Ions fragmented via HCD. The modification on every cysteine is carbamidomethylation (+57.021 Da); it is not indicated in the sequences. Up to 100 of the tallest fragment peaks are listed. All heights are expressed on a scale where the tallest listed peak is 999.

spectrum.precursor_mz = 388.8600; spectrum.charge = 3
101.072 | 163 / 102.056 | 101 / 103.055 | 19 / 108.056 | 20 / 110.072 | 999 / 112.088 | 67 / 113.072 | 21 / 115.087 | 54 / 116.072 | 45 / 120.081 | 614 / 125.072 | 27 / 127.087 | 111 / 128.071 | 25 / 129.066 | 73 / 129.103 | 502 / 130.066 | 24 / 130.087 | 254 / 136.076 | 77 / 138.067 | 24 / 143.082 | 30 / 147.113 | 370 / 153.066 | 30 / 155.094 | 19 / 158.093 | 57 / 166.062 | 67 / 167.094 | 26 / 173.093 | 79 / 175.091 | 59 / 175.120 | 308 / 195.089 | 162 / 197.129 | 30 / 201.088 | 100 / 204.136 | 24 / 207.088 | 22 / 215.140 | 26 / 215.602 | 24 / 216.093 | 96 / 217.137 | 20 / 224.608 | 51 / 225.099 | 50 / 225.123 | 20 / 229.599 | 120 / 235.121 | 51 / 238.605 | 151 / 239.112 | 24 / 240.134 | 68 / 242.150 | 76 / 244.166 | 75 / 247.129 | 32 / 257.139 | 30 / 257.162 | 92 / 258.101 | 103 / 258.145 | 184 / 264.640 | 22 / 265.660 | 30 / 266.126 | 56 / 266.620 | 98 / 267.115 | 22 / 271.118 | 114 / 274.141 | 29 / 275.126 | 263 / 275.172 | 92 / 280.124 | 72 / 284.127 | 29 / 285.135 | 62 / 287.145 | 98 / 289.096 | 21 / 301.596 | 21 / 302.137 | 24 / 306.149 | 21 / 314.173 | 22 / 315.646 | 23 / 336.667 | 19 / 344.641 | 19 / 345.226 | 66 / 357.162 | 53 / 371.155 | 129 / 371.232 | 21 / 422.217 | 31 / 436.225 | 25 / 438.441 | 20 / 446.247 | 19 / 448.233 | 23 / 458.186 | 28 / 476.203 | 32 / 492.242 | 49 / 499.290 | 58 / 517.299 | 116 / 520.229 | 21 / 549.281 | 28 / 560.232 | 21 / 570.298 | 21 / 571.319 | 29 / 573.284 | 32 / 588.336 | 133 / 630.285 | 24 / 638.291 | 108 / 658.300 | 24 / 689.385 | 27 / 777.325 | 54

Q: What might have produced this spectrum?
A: HHNSTAELQK
Probability: 90%

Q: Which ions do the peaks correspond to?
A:
- 101.072: Q immonium
- 102.056: E immonium
- 110.072: H immonium
- 129.103: y1-H2O
- 130.087: y1-NH3
- 138.067: b2++
- 147.113: y1
- 173.093: internal-TA
- 195.089: b3++
- 201.088: internal-AE
- 229.599: b4-H2O++
- 238.605: b4++
- 242.150: internal-LQ
- 247.129: a2
- 257.162: y2-H2O
- 258.145: y2-NH3
- 275.126: b2
- 275.172: y2
- 280.124: b5-H2O++
- 284.127: internal-TAE-H2O
- 302.137: internal-TAE
- 314.173: internal-AEL
- 315.646: b6-H2O++
- 371.155: b3-H2O
- 371.232: y3-NH3
- 458.186: b4-H2O
- 476.203: b4
- 499.290: y4-H2O
- 517.299: y4
- 588.336: y5
- 689.385: y6
- 777.325: b7

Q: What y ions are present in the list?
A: y1, y2, y4, y5 and y6.

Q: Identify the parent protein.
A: Multidrug resistance-associated protein 1 (ABCC1, P33527), residues 927 to 936.